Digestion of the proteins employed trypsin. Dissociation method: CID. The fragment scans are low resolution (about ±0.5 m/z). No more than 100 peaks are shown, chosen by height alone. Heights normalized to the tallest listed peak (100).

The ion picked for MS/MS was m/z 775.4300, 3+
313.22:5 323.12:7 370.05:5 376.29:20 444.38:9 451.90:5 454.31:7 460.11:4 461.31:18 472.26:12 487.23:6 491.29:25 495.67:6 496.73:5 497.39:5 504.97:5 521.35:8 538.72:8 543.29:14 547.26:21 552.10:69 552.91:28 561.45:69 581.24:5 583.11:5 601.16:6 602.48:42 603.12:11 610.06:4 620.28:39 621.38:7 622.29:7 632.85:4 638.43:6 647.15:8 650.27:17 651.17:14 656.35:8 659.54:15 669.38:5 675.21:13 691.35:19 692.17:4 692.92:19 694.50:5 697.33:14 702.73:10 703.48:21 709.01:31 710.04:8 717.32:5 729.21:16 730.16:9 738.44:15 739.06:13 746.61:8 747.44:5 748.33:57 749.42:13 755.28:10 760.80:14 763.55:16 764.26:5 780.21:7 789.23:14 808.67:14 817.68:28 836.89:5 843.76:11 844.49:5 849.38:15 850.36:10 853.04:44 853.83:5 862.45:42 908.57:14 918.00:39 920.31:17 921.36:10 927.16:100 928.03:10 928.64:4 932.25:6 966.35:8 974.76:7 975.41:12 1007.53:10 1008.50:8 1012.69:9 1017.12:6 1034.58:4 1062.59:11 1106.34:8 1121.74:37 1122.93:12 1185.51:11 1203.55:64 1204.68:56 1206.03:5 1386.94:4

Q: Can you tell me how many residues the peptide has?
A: The peptide has 18 residues.

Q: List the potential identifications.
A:
  SLTGIEYK[TMT6plex]PVSATGAEDK[TMT6plex] (99%)

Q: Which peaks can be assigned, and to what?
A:
* 376.29 = y1
* 491.29 = y2
* 620.28 = y3
* 691.35 = y4
* 748.33 = y5
* 849.38 = y6
* 920.31 = y7
* 1007.53 = y8
* 1203.55 = y10
* 602.48 = y10^2
* 862.45 = y12^2
* 927.16 = y13^2
* 675.21 = y15^3
* 1062.59 = y16^2
* 709.01 = y16^3
* 746.61 = y17^3
* 472.26 = b5
* 764.26 = b7
* 1121.74 = b8
* 561.45 = b8^2
* 610.06 = b9^2
* 659.54 = b10^2
* 738.44 = b12^2
* 789.23 = b13^2
* 817.68 = b14^2
* 853.04 = b15^2
* 454.31 = b5-H2O
* 908.57 = b16-H2O^2
* 702.73 = b11^2 or y16-H2O^3
* 621.38 = y3 isotope
* 692.17 = y4 isotope
* 749.42 = y5 isotope
* 850.36 = y6 isotope
* 921.36 = y7 isotope
* 1008.50 = y8 isotope
* 1122.93 = b8 isotope
* 1204.68 = y10 isotope